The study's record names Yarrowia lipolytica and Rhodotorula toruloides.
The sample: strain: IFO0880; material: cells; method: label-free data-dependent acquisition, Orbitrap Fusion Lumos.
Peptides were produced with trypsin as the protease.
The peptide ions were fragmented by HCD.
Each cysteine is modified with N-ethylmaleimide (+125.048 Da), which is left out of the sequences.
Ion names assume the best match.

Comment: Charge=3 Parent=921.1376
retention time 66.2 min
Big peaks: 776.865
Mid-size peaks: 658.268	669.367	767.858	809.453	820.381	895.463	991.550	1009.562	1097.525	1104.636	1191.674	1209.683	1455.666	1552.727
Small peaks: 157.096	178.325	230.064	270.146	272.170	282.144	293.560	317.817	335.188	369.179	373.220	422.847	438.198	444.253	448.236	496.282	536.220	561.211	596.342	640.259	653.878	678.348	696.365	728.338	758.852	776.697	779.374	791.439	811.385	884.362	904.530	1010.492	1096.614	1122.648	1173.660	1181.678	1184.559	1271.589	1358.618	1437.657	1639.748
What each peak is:
m/z 272.170: y(2)
m/z 373.220: y(3)
m/z 444.253: y(4)
m/z 669.367: y(6)
m/z 335.188: y(6)++
m/z 895.463: y(8)
m/z 448.236: y(8)++
m/z 1010.492: y(9)
m/z 1097.525: y(10)
m/z 1184.559: y(11)
m/z 1271.589: y(12)
m/z 1358.618: y(13)
m/z 1455.666: y(14)
m/z 728.338: y(14)++
m/z 1552.727: y(15)
m/z 776.865: y(15)++
m/z 1639.748: y(16)
m/z 820.381: y(16)++
m/z 696.365: b(7)
m/z 809.453: b(8)
m/z 1009.562: b(10)
m/z 1122.648: b(11)
m/z 1209.683: b(12)
m/z 653.878: b(13)++
m/z 1437.657: y(14)-H2O
m/z 767.858: y(15)-H2O++
m/z 811.385: y(16)-H2O++
m/z 270.146: b(3)-H2O
m/z 678.348: b(7)-H2O
m/z 791.439: b(8)-H2O
m/z 904.530: b(9)-H2O
m/z 991.550: b(10)-H2O
m/z 496.282: b(10)-H2O++
m/z 1104.636: b(11)-H2O
m/z 1191.674: b(12)-H2O
m/z 596.342: b(12)-H2O++
m/z 282.144: int(SPP)
m/z 369.179: int(SPPS)
m/z 561.211: int(PSSSSD)
Proposed peptides:
  LSSGHTLLLSLSPPSSSSDPEPQATPR: 99%
Bonds covered: 16 of 26
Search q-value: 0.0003
Measured neutral mass: 2760.391 Da
Stretches of unproven order: L1-L7, L9-S10, P20-E21, P22-Q23, P26-R27